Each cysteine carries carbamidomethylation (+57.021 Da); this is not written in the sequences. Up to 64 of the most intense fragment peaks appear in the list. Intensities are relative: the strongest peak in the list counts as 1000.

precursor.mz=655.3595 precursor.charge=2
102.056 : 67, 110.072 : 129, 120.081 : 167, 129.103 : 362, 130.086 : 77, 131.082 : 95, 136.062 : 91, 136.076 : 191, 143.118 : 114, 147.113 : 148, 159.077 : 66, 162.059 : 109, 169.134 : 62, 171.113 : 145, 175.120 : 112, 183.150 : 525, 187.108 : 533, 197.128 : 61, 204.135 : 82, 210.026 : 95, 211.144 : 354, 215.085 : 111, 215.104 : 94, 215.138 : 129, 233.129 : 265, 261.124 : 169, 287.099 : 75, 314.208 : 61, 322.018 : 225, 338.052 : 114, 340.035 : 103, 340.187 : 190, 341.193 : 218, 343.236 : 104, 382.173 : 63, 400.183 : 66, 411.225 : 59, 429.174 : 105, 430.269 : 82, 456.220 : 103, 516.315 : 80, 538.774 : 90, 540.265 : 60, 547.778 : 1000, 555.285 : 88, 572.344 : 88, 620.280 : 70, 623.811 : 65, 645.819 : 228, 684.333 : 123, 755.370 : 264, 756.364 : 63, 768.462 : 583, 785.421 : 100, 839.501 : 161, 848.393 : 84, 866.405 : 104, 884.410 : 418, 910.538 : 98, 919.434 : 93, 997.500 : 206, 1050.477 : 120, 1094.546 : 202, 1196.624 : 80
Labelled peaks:
| m/z | ion |
|---|---|
| 147.113 | y1 |
| 343.236 | y3 |
| 430.269 | y4 |
| 572.344 | y6 |
| 768.462 | y8 |
| 839.501 | y9 |
| 910.538 | y10 |
| 1196.624 | y14 |
| 171.113 | b2 |
| 400.183 | b5 |
| 129.103 | y1-H2O |
| 130.086 | y1-NH3 |
| 382.173 | b5-H2O |
| 143.118 | a2 |
Top candidate: LGGGDAAPVAASPVK
P(correct): 99%
Alternative assignments: none in contention
Mods: none | Molecular formula: C57H96N16O19 | Monoisotopic mass: 1308.7038 Da | Matched intensity: 21% | Cleavages seen: 9 of 14 | Protein's organism: Ectocarpus siliculosus | Precursor neutral mass: 1308.704 Da | Order not fixed by the main ion series: G3-D5, P8-V9, P13-V14

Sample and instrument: The biological material was derived from Ectocarpus siliculosus. Conditions of this sample: strain: Ec32; material: histones from isolated nuclei; extract: acid-extracted histones, SDS-PAGE gel band, protease digest. Proteolytic enzyme: trypsin. Mass spectrometer Q Exactive HF-X, fragmentation HCD.